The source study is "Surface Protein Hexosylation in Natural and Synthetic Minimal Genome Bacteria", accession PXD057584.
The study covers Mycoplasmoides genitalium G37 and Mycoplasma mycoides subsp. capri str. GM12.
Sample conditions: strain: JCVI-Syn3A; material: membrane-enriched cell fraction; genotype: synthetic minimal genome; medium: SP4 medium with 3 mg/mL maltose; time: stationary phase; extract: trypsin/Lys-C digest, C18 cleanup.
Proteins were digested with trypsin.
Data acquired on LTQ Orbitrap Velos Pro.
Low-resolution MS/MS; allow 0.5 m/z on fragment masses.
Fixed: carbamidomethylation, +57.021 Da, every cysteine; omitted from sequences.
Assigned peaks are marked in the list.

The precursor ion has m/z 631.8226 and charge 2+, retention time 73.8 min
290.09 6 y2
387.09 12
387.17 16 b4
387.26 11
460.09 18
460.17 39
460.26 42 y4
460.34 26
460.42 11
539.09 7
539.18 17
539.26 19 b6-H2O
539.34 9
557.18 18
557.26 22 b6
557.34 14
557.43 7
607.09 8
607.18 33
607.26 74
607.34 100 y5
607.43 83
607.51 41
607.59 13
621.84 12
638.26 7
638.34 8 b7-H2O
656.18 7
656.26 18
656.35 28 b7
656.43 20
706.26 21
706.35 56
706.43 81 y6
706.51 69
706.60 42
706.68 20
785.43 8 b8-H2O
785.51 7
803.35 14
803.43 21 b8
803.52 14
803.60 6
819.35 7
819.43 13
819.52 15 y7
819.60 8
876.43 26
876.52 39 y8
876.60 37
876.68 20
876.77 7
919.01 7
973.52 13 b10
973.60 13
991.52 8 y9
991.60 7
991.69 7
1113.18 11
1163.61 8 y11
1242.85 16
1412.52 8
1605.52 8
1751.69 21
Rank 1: VGDDGLVFGIDR
Estimated probability: 99%
Formula: C55H87N15O19 | Precursor mass error: +0.3 ppm | Bond coverage: 8 of 11 | Source protein: Transketolase (tkt, A0AAE2EHI4) | Location: 614-625 | Observed mass: 1261.631 Da | Cleavage: one end was not made by the enzyme | Stretches of unproven order: G2-D3, G9-I10, D11-R12